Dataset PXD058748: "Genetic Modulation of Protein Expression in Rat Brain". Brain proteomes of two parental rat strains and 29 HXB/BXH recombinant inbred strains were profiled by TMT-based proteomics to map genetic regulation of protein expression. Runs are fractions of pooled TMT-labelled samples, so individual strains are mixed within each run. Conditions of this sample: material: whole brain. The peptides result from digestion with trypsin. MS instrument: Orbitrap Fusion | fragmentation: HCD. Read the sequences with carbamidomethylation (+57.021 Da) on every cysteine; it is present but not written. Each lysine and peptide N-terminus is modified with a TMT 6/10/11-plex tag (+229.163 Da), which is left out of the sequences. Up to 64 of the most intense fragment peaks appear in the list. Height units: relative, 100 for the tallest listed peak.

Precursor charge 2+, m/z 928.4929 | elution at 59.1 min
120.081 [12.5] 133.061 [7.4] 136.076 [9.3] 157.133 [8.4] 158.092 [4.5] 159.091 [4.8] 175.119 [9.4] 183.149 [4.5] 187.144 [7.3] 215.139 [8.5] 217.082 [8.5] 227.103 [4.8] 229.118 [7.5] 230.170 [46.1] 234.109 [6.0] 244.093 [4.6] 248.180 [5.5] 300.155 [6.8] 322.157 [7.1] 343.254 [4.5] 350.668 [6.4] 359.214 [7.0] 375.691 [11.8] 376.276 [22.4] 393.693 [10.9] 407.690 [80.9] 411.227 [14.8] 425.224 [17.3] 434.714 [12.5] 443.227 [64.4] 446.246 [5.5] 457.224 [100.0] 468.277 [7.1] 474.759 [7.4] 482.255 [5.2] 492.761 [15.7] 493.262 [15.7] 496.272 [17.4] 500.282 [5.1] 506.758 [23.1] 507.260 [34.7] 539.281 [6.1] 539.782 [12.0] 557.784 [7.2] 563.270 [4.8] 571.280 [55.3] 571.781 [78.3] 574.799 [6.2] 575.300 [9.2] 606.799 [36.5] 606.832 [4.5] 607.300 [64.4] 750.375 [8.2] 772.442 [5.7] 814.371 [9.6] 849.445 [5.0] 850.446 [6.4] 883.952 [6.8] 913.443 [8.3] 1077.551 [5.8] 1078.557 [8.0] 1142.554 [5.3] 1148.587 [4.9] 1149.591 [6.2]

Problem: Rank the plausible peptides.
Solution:
#1 EHM(ox)GNVVEALIALTN (0.99)

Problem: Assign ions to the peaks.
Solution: 571.781 is b8^2+ iso1 | 571.280 is b8^2+ | 230.170 is tag ion | 606.799 is b9^2+ | 506.758 is b7^2+ | 496.272 is b2 | 814.371 is b5 | 217.082 is y2-17 | 913.443 is b6 | 750.375 is b5-64 | 133.061 is y1 | 468.277 is a2 | 359.214 is b1 | 1149.591 is b9-64 iso1 | 234.109 is y2 | 1077.551 is b8-64 | 849.445 is b6-64 | 1148.587 is b9-64

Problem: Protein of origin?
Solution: Huntingtin interacting protein K (Hypk, A0ABK0LRE4), residues 115 to 129.

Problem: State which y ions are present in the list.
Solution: y1 and y2.

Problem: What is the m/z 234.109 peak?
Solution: The peak at m/z 234.109 is assigned to y2, which represents the last 2 residues (TN), charge 1+.

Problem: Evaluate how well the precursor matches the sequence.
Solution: Theoretical m/z 928.4929; mass error 0.0 ppm.